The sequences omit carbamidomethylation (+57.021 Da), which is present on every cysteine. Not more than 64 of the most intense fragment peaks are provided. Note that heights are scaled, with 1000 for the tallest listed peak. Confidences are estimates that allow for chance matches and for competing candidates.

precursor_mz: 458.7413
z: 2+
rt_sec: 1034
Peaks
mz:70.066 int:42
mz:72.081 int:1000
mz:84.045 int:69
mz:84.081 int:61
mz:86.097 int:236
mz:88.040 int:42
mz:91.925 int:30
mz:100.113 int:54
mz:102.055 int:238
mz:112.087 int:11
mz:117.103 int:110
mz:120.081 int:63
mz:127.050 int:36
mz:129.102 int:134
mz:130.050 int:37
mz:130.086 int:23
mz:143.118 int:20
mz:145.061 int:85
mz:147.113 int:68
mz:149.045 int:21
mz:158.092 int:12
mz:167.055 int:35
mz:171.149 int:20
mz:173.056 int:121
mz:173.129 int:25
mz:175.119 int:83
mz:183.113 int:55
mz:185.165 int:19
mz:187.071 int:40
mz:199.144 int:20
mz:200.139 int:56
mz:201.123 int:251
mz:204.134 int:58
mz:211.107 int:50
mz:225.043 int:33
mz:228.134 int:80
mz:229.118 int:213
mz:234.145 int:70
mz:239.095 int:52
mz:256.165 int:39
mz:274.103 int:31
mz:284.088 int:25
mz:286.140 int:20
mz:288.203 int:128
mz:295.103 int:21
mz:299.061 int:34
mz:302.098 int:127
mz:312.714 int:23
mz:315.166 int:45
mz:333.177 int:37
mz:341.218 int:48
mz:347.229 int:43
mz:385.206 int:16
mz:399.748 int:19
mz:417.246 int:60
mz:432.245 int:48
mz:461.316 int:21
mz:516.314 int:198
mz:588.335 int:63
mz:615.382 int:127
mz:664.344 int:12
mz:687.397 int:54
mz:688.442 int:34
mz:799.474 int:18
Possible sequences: {"DGEVVELR": "99%"}
Mods: none; Calculated mass: 915.4662 Da; Precursor mass error: +2.1 ppm; Explained intensity: 65%; Backbone bonds with an ion: 6 of 7; Protein's organism: Coprothermobacter proteolyticus; Residues whose order the peaks leave open: D1-G2
Explained peaks: 72.081 = imm V, 84.045 = imm E-18, 86.097 = imm L/I, 88.040 = a1, 102.055 = imm E, 112.087 = imm R-17, 145.061 = a2, 158.092 = y1-17, 171.149 = int. VV-28, 173.056 = b2, 175.119 = y1, 187.071 = int. GE, 199.144 = int. VV, 201.123 = int. EV-28, 211.107 = int. EV-18, 229.118 = int. EV, 274.103 = a3, 284.088 = b3-18, 286.140 = int. GEV, 288.203 = y2, 302.098 = b3, 385.206 = int. GEVV, 417.246 = y3, 516.314 = y4, 615.382 = y5

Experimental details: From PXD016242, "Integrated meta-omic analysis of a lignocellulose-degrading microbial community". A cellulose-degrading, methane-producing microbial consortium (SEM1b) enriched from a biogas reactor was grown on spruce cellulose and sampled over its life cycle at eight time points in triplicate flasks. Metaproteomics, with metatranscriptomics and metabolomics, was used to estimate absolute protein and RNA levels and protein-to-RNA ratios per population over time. Experimental condition: organism: SEM1b microbial consortium (Ruminiclostridium thermocellum, Coprothermobacter proteolyticus, Methanothermobacter thermautotrophicus and others); material: cells from culture; medium: spruce cellulose medium; time: 13 h. Proteins were subjected to digestion with trypsin. Instrument: Q Exactive; fragmentation: HCD.